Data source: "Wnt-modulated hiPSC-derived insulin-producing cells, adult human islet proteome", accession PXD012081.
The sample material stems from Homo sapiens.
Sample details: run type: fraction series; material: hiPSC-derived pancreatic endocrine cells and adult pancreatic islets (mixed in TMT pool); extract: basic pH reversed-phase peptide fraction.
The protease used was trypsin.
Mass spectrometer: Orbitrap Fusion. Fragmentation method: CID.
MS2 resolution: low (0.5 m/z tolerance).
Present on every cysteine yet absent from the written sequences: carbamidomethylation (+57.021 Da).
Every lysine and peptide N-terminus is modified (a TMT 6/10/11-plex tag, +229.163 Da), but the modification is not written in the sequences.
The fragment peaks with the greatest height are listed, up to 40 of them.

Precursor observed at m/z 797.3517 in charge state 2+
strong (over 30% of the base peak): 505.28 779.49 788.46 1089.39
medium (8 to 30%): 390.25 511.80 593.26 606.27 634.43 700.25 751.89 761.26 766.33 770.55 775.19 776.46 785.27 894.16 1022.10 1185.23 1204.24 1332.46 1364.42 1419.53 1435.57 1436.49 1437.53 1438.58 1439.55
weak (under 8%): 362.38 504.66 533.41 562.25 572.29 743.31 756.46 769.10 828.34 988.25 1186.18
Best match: CDTCQQYFSR
Est. probability: 0.99
Modified residues: only the fixed ones
Calculated mass: 1592.6915 Da
Cleavages seen: 9 of 9
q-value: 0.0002
Protein match: Zinc finger protein 281 (ZNF281, Q9Y2X9)
Species: Homo sapiens
Observed mass: 1592.689 Da
Peak labels:
y8 1089.39
b2 505.28
precursor-H2O²⁺ 788.46
b4 766.33
b6 1022.10
y9 1204.24
b7 1185.23
b9 1419.53
b5 894.16
b8 1332.46
b3 606.27
b1 390.25
y5 700.25
y4 572.29
y6 828.34
y7 988.25
b7 M+1 1186.18